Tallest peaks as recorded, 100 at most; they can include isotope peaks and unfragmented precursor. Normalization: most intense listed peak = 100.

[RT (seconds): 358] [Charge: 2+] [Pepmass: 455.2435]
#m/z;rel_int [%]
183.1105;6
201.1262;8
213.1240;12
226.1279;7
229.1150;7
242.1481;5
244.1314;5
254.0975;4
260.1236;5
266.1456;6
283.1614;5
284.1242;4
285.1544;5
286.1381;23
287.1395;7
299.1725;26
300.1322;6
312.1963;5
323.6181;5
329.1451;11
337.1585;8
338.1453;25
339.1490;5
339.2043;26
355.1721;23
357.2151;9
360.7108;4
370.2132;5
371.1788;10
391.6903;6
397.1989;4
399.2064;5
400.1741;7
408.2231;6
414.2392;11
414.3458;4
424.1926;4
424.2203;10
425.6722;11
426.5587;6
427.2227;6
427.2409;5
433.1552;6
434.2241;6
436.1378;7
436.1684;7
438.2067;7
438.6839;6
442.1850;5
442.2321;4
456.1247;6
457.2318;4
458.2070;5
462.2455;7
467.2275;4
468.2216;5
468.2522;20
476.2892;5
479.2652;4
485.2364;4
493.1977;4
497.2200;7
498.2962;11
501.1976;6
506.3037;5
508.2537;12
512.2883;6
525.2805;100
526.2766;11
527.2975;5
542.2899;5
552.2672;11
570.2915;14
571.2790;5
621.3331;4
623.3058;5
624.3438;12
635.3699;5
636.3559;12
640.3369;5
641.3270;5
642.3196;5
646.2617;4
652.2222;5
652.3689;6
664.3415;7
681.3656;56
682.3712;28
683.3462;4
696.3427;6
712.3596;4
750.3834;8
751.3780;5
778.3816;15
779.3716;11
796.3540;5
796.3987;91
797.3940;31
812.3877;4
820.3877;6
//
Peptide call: IDGVGLQAH, probability 99%
PTMs: none | Chemical formula: C39H64N12O13 | Calculated mass: 908.4716 Da | Matched intensity: 50% | Backbone bonds with an ion: 6 of 8 | Organism: Chaetomium globosum | Peptide ends: one end was not made by the enzyme | Residues whose order the peaks leave open: Q7-H9
Ion assignments: 201.13 a2; 229.12 b2; 242.15 int. LQ; 286.14 b3; 287.14 b3 isotope; 299.17 int. GLQ; 329.15 int. DGVG; 337.16 y3-H2O; 338.15 y3-NH3; 339.15 y3-NH3 isotope; 355.17 y3; 424.22 b5-H2O; 442.23 b5; 468.25 y4; 508.25 y5-NH3; 525.28 y5; 624.34 y6; 664.34 y7-NH3; 681.37 y7; 682.37 y7 isotope; 778.38 y8-H2O; 779.37 y8-NH3; 796.40 y8

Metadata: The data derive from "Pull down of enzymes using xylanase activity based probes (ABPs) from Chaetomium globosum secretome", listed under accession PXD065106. Species of origin: Chaetomium globosum. Experimental condition: material: secretome; medium: Mandels medium with 10 g/L arabinoxylan; extract: streptavidin bead pull-down, tryptic digest. The sample was digested using trypsin. MS/MS acquired on timsTOF HT.